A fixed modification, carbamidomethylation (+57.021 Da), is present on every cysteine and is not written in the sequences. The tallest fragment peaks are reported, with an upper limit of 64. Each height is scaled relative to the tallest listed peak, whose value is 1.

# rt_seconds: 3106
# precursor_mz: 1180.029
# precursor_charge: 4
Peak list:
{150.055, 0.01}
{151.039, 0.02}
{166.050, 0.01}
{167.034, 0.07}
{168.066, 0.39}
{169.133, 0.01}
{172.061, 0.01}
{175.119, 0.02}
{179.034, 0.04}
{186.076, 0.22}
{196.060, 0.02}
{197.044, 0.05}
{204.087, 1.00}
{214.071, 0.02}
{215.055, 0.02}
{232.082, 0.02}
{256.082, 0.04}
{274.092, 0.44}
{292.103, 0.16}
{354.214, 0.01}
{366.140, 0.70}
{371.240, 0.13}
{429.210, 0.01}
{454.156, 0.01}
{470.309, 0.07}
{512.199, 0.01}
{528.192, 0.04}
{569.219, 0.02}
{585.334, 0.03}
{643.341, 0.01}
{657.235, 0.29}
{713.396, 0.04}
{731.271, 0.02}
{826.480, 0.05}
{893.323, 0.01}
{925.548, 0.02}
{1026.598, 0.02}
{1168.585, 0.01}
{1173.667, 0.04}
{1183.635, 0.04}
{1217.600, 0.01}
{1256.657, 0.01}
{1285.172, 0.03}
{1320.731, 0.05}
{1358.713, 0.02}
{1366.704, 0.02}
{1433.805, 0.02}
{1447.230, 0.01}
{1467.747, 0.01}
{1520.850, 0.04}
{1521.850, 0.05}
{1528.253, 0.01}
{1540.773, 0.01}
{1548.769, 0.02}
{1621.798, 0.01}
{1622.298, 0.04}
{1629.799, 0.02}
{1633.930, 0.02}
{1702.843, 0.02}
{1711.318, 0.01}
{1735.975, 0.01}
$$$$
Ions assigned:
  175.119 y1
  371.240 y3
  470.309 y4
  585.334 y5
  713.396 y6
  826.480 y7
  925.548 y8
  1026.598 y9
  1173.667 y10
  1320.731 y11
  1433.805 y12
  1520.850 y13
  1633.930 y14
  429.210 b4
  643.341 b6
  354.214 y3-17
  168.066 ox HexNAc-2H2O
  186.076 ox HexNAc-H2O
  204.087 ox HexNAc
  274.092 ox NeuAc-H2O
  292.103 ox NeuAc
  366.140 ox HexHexNAc
  512.199 ox HexHexNAcFuc
  528.192 ox Hex2HexNAc
  657.235 ox HexHexNAcNeuAc
  1183.635 Y1^2+
  1256.657 Y1+Fuc^2+
  1285.172 Y2^2+
  1447.230 Y4^2+
  1528.253 Y5^2+
  1521.850 y13 iso1
Potential peptides:
1. VSN[+2553.9097]QTLSLFFTVLQDVPVR	0.90
Calculated mass: 4716.0833 Da
Matched intensity: 86%
Bonds covered: 14 of 18

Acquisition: Sample details: material: plasma. Digestion: trypsin. These are HCD spectra.